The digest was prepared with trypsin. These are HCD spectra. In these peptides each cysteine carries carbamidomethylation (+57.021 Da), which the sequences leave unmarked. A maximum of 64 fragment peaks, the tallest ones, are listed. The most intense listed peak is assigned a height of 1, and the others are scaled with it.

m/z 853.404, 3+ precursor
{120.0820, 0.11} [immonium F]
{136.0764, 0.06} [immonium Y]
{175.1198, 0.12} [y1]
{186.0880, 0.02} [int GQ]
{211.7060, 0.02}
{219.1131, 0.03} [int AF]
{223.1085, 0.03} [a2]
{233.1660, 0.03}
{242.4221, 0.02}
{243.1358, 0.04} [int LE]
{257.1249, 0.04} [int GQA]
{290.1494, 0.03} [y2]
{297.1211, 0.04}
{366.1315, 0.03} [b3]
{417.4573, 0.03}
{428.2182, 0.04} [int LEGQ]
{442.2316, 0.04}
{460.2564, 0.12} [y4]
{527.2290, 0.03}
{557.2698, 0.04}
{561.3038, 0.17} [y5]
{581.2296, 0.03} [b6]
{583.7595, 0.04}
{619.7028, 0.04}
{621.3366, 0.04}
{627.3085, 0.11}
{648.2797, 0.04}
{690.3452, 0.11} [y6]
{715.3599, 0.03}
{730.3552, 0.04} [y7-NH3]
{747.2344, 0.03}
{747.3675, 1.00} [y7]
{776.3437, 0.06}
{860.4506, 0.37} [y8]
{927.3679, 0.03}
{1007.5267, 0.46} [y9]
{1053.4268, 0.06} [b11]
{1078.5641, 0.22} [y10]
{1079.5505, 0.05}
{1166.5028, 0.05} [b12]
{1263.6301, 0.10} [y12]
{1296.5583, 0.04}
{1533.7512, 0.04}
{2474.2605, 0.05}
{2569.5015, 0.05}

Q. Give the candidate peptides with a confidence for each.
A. YSDAGSSWAGALEGQAFLGETGLDR
How sure: 99%

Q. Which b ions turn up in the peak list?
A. b3, b6, b11 and b12.

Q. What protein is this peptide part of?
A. Prickle-like protein 4 (PRICKLE4, Q2TBC4), residues 205 to 229.

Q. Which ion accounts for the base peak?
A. Ion: y7. m/z: 747.3675. Corresponds to the last 7 residues (GETGLDR), charge 1+.